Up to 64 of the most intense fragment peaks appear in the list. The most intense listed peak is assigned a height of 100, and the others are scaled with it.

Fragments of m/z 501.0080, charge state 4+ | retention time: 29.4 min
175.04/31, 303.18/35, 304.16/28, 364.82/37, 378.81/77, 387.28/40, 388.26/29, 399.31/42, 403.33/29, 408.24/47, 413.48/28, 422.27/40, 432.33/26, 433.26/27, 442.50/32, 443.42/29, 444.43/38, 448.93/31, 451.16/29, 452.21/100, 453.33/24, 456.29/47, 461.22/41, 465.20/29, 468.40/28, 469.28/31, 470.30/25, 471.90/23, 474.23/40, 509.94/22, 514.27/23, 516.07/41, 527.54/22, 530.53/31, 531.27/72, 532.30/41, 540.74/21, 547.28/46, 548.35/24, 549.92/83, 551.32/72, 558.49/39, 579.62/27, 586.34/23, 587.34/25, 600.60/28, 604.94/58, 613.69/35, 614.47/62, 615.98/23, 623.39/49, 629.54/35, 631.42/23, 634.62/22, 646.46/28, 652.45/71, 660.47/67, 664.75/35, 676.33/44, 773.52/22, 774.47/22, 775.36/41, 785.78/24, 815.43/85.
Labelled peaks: b10++ = 549.92, b6++ = 378.81, y11++ = 623.39, b4 = 456.29, y4 = 547.28, y5 = 676.33, y6 = 775.36, b7++ = 422.27, y2 = 303.18, b11++ = 613.69, y9++ = 530.53, y1 = 175.04, y3 = 432.33, b14++ = 785.78, b8++ = 471.90, y13++ = 773.52, b10-H2O++ = 540.74
ID: GLREYHSVGVQVEDEKR
Confidence: almost certain
Runners-up: nothing close
Modifications: none
Monoisotopic mass: 2000.0076 Da
Precursor mass error: -2.3 ppm
Cleavages seen: 11 of 16
Residues whose order the peaks leave open: G1-E4, Y5-H6, G9-V10

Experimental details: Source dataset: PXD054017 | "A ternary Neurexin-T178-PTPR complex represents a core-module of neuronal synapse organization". Organisms in this study: Mus musculus and Rattus norvegicus. Sample details: material: brain membrane fraction; genotype: NRX3 knockout; treatment: affinity purification with anti-NRX3; method: Orbitrap Elite, CID top10. Proteolytic enzyme: trypsin. Method used for fragmentation: CID. Low-resolution MS/MS; allow 0.5 m/z on fragment masses.